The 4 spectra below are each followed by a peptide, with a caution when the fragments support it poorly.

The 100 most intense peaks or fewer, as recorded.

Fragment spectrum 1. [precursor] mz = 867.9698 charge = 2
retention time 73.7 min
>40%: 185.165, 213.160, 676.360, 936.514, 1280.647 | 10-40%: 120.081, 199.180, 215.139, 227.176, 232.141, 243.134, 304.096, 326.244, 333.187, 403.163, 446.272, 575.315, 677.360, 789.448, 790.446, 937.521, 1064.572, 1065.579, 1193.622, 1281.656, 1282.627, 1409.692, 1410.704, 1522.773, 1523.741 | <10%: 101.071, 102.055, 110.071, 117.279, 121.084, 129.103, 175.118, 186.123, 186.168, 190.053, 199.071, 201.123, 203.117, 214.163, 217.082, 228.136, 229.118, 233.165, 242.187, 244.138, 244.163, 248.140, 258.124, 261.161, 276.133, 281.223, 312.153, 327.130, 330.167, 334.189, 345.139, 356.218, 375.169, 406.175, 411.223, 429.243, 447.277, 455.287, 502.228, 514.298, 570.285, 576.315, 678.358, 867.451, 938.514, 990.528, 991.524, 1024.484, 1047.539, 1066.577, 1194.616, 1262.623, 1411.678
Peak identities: -
Assignment: not identified

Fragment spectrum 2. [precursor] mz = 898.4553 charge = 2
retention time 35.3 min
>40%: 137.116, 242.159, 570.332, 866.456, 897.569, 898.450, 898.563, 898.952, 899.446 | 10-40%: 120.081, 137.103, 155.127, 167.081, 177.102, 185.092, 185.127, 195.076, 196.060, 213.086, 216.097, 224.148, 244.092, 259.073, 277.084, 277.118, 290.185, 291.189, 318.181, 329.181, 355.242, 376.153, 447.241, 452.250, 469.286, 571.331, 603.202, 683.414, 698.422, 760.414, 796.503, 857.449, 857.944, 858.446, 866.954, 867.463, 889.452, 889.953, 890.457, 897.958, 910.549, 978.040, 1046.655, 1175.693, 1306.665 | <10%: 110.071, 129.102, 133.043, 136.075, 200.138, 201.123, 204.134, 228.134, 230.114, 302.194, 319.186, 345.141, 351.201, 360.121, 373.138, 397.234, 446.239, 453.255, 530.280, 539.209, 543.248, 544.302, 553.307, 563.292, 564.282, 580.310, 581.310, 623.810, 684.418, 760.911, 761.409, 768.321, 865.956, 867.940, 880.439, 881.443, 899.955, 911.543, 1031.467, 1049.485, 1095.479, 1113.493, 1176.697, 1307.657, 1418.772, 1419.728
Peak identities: 242.159 = y2, 137.116 = y1-H2O, 898.450 = precursor++, 899.446 = precursor++ 2nd isotope, 570.332 = y5, 866.456 = precursor-CH4SO++, 898.952 = precursor++ isotope, 155.127 = y1, 866.954 = precursor-CH4SO++ isotope, 277.084 = b2, 469.286 = y4, 355.242 = y3, 683.414 = y6, 259.073 = b2-H2O, 1046.655 = y9, 889.953 = precursor-H2O++ isotope, 889.452 = precursor-H2O++, 910.549 = y8, 760.414 = y13++, 213.086 = b2-CH4SO, 867.463 = precursor-CH4SO++ 2nd isotope, 890.457 = precursor-H2O++ 2nd isotope, 1175.693 = y10, 224.148 = y2-H2O, 603.202 = b5-H2O, 796.503 = y7, 571.331 = y5 isotope, 329.181 = internal-ITN, 345.141 = internal-TNE, 760.911 = y13++ isotope, 684.418 = y6 isotope, 1113.493 = b9, 360.121 = b3-H2O, 761.409 = y13++ 2nd isotope, 899.955 = precursor++ 3rd isotope, 1176.697 = y10 isotope, 1095.479 = b9-H2O, 553.307 = y5-NH3, 1418.772 = y12
Assignment: EM[Oxidation]TNEEK[Label:13C(6)15N(2)]NIITNLSK[Label:13C(6)15N(2)] (firm)

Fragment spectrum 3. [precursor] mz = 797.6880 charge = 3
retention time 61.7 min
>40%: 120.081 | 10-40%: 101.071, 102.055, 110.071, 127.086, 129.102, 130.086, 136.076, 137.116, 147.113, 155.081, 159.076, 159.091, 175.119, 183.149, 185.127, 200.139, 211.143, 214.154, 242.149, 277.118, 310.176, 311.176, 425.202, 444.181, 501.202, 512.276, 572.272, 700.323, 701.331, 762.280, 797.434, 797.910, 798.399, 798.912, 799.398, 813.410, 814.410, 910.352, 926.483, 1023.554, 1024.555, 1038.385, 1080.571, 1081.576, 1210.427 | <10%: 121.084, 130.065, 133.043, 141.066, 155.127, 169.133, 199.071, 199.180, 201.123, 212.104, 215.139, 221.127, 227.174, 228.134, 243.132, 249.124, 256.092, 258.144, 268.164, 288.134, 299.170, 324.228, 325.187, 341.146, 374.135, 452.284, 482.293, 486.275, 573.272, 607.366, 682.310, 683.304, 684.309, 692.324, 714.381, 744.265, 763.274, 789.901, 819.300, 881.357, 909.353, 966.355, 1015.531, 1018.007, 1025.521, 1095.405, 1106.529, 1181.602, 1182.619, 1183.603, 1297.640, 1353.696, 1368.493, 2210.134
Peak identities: 120.081 = F immonium, 310.176 = y2, 1023.554 = y8, 242.149 = internal-LQ, 183.149 = internal-PL-CO, 136.076 = Y immonium, 572.272 = y4, 813.410 = y6, 129.102 = y1-H2O, 147.113 = y1, 1080.571 = y9, 1081.576 = y9 isotope, 1024.555 = y8 isotope, 102.055 = E immonium, 700.323 = y5, 211.143 = internal-PL, 159.076 = internal-GT, 155.081 = internal-GP, 101.071 = Q immonium, 762.280 = b7, 130.086 = y1-NH3, 1210.427 = b10, 512.276 = y8++, 701.331 = y5 isotope, 277.118 = internal-FE, 425.202 = y3, 214.154 = internal-LQ-CO, 814.410 = y6 isotope, 127.086 = internal-GP-CO, 311.176 = y2 isotope, 1038.385 = b9, 444.181 = b4, 926.483 = y7, 452.284 = internal-PLLQ, 268.164 = internal-GPL, 1181.602 = y10, 909.353 = b8, 714.381 = internal-PLLQFD, 199.180 = internal-LL-CO, 683.304 = y5-NH3, 573.272 = y4 isotope, 133.043 = C(cam) immonium, 744.265 = b7-H2O, 121.084 = F immonium isotope, 324.228 = internal-PLL, 227.174 = internal-LL, 684.309 = y5-NH3 isotope, 221.127 = internal-TF-CO, 1368.493 = b12, 141.066 = internal-GT-H2O, 1353.696 = y11, 682.310 = y5-H2O, 881.357 = a8, 249.124 = internal-TF
Assignment: GRDDC[Carbamidomethyl]GTFED[Carbamidomethyl]TGPLLQFDYK (tentative); GRDDC[Carbamidomethyl]GTFE[Carbamidomethyl]DTGPLLQFDYK (speculative)
Localization is not certain.

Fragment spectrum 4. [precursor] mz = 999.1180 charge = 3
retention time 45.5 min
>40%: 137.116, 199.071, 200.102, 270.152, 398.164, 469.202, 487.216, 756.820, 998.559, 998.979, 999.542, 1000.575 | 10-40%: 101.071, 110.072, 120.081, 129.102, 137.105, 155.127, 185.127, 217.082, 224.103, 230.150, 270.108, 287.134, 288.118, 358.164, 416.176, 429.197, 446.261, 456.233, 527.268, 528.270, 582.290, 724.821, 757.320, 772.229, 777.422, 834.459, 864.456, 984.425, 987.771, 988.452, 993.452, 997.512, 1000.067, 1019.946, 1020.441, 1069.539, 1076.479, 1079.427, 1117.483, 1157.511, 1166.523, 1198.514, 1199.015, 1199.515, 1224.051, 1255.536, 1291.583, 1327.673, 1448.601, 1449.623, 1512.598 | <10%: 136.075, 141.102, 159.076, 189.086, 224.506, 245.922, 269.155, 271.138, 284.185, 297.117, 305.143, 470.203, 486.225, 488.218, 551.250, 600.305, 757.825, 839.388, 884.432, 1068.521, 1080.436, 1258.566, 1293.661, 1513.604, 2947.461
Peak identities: 137.116 = y1-H2O, 270.152 = y2, 398.164 = b4-H2O, 469.202 = b5-H2O, 200.102 = internal-AQ, 199.071 = b2-H2O, 487.216 = b5, 756.820 = y14++, 724.821 = y14-CH4SO++, 287.134 = internal-SAQ, 270.108 = b3-H2O, 1199.015 = y22++ isotope, 217.082 = b2, 155.127 = y1, 1198.514 = y22++, 101.071 = Q immonium, 110.072 = H immonium, 456.233 = internal-GFK[Label:13C(6)15N(2)]D, 1020.441 = y19++ isotope, 1019.946 = y19++, 582.290 = b6-H2O, 1079.427 = y9, 993.452 = precursor-NH3+++, 984.425 = y18++, 757.320 = y14++ isotope, 185.127 = internal-AI, 1076.479 = y20++, 416.176 = b4, 288.118 = b3, 1166.523 = y22-CH4SO++, 1199.515 = y22++ 2nd isotope, 120.081 = F immonium, 429.197 = internal-AIED, 486.225 = y4, 1080.436 = y9 isotope, 488.218 = b5 isotope, 600.305 = b6, 470.203 = b5-H2O isotope, 271.138 = internal-AQA, 757.825 = y14++ 2nd isotope, 189.086 = a2, 284.185 = internal-FK[Label:13C(6)15N(2)], 159.076 = internal-SA
Assignment: ESAQAIEDLAGFK[Label:13C(6)15N(2)]DPAAGHTEESM[Oxidation]TDDK[Label:13C(6)15N(2)] (good)

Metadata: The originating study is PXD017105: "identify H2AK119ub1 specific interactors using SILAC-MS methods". Origin (species): Homo sapiens. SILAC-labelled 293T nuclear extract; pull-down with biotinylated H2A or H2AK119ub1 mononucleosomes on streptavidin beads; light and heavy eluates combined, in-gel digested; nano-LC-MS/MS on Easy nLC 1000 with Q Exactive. The proteins had been digested by trypsin. The instrument in this experiment was Q Exactive; ions were fragmented by HCD.